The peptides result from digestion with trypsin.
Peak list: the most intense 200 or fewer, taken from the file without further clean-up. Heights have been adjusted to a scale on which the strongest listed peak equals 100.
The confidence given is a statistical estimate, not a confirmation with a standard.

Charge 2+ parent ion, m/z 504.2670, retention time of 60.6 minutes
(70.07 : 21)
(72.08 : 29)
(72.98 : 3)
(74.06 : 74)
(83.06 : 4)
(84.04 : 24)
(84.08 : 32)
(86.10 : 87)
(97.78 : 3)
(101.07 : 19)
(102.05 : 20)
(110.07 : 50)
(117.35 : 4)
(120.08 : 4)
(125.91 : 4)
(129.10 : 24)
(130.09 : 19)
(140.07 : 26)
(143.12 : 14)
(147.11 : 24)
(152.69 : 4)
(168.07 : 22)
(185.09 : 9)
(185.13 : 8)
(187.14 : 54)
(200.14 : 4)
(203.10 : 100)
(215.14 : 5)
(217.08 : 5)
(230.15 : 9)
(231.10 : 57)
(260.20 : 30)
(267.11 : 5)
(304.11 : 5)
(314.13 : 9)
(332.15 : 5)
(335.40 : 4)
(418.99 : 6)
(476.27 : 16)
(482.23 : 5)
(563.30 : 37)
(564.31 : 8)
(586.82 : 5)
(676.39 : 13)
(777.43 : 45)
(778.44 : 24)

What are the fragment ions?
147.11 is y(1) +K; 260.20 is y(2) +L; 476.27 is y(4) +SE; 563.30 is y(5) +S; 676.39 is y(6) +L; 777.43 is y(7) +T; 231.10 is b(2) +TE; 332.15 is b(3) +T; 129.10 is y(1)-H2O; 130.09 is y(1)-NH3; 314.13 is b(3)-H2O; 74.06 is a(1); 203.10 is a(2); 187.14 is int. TL-CO; 215.14 is int. TL; 217.08 is int. SE; 304.11 is int. SSE; 84.04 is imm. E-H2O; 84.08 is imm. K-NH3; 86.10 is imm. L/I; 102.05 is imm. E; 564.31 is y(5)+i; 778.44 is y(7)+i

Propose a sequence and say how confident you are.
1) TETLSSELK 0.99

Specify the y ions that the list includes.
y1, y2, y4, y5, y6 and y7.